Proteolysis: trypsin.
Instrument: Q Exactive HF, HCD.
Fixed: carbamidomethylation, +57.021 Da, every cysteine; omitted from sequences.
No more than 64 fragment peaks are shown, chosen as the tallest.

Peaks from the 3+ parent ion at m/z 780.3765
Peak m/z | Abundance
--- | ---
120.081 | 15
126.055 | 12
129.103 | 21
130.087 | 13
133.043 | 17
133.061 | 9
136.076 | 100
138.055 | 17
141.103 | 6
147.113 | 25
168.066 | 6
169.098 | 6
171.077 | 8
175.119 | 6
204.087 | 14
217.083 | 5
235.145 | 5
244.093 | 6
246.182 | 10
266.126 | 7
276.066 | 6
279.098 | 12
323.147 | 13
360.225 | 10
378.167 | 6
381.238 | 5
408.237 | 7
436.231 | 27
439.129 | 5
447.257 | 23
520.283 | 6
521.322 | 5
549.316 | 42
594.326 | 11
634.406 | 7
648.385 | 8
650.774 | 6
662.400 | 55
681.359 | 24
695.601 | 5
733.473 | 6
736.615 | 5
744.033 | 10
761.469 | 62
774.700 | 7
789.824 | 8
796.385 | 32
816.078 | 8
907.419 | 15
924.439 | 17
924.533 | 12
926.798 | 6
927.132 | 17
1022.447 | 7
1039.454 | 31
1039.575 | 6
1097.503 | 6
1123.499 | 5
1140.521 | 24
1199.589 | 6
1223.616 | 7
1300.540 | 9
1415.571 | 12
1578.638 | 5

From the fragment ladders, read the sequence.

Precursor neutral mass is 2338.108 Da (m/z 780.3765, charge state 3+).

y series | from C-terminus | start H2O + H+ (19.018):
y1 147.113: +128.095 = K
y2 246.182: +99.069 = V
y3 360.225: +114.043 = N
y4 447.257: +87.032 = S
y5 594.326: +147.069 = F
y6 681.359: +87.033 = S
y7 796.385: +115.026 = D
y8 924.439: +128.054 = Q
y10 1140.521: +216.082 = possibly D + T, or E + S
y11 1300.540: +160.019 = C(+57.02)
y12 1415.571: +115.031 = D
y13 1578.638: +163.067 = Y
How far from the last y ion to MH+? 760.48 = a gap (residues unknown)

The b series goes from the N-terminus, and its starting value is a proton (1.007):
b(n) 266.126: +265.119 = possibly H + Q
b(n) 323.147: +57.021 = G
b(n) 436.231: +113.084 = L/I
b(n) 549.316: +113.085 = L/I
b(n) 662.400: +113.084 = L/I
b(n) 761.469: +99.069 = V
b(n) 924.533: +163.064 = Y
b(n) 1199.589: +275.056 = possibly C(+57.02) + D

Sequence with mass gaps: <gap 265.119>GLLLVYDC<gap 216.082>QDSFSNVK. Leu and Ile weigh the same, so both are written L.

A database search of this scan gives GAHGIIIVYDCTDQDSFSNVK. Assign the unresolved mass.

Gap 265.119 -> GAH (265.117)
Gap 216.082 -> TD (216.075)
Its calculated mass is 2338.090 Da, and the precursor gives 2338.108.

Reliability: very high, 99%
Peaks accounted for: 120.081 (F immonium); 129.103 (y1-H2O); 130.087 (y1-NH3); 133.043 (C(cam) immonium); 136.076 (Y immonium); 147.113 (y1); 217.083 (int. TD); 244.093 (int. DQ); 246.182 (y2); 266.126 (b3); 276.066 (int. DC); 279.098 (int. YD); 323.147 (b4); 360.225 (y3); 378.167 (int. VYD); 381.238 (b8²⁺); 408.237 (a5); 436.231 (b5); 439.129 (int. YDC); 447.257 (y4); 520.283 (b10²⁺); 521.322 (a6); 549.316 (b6); 594.326 (y5); 634.406 (a7); 650.774 (y11²⁺); 662.400 (b7); 681.359 (y6); 733.473 (a8); 761.469 (b8); 774.700 (p-NH3³⁺); 789.824 (y13²⁺); 796.385 (y7); 907.419 (y8-NH3); 924.439 (y8); 924.533 (b9); 1022.447 (y9-NH3); 1097.503 (y19-NH3²⁺); 1123.499 (y10-NH3); 1140.521 (y10); 1199.589 (b11); 1300.540 (y11); 1415.571 (y12); 1578.638 (y13)